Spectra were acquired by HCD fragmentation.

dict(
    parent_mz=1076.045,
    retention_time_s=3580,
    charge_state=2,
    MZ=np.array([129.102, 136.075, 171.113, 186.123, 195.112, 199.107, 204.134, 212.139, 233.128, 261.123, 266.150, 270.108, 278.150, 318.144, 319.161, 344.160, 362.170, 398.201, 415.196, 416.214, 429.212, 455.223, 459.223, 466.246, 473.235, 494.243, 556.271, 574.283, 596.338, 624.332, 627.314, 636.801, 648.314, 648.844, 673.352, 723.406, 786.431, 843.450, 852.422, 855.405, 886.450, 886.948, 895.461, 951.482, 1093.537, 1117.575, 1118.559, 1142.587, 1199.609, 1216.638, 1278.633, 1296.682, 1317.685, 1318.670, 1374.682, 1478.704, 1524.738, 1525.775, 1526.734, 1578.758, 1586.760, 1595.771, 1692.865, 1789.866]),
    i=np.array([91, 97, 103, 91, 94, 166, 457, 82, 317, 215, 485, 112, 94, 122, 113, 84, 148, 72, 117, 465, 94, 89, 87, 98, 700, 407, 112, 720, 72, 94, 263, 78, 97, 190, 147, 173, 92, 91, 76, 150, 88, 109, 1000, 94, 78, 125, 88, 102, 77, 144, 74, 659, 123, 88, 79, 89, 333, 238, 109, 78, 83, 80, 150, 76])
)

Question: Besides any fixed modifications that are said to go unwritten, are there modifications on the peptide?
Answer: No.

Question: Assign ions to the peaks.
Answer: 204.134 y(2), 319.161 y(3), 416.214 y(4), 473.235 y(5), 574.283 y(6), 673.352 y(7), 786.431 y(8), 843.450 y(9), 1296.682 y(14), 648.844 y(14)(2+), 1692.865 y(18), 895.461 y(19)(2+), 261.123 b(2), 362.170 b(3), 459.223 b(4), 556.271 b(5), 627.314 b(6), 855.405 b(8), 129.102 y(1)-H2O, 186.123 y(2)-H2O, 398.201 y(4)-H2O, 455.223 y(5)-H2O, 886.450 y(19)-H2O(2+), 886.948 y(19)-NH3(2+), 344.160 b(3)-H2O, 233.128 a(2), 171.113 GL internal, 195.112 PP internal, 199.107 PT internal, 266.150 PPA internal, 270.108 GPD internal, 494.243 PPAPM internal, 136.075 imm Y

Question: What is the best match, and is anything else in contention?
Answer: YPTPPAPMPGPTTGLVTGPDGK, 99%

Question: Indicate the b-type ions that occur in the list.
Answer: b2, b3, b4, b5, b6 and b8.

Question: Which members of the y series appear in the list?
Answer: y2, y3, y4, y5, y6, y7, y8, y9, y14, y18 and y19.

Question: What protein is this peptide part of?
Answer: Lipopolysaccharide-induced tumor necrosis factor-alpha factor (LITAF, Q99732), residues 33 to 54.

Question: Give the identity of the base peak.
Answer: The signal at m/z 895.461 corresponds to y(19)(2+), namely the last 19 residues (PPAPMPGPTTGLVTGPDGK), charge 2+.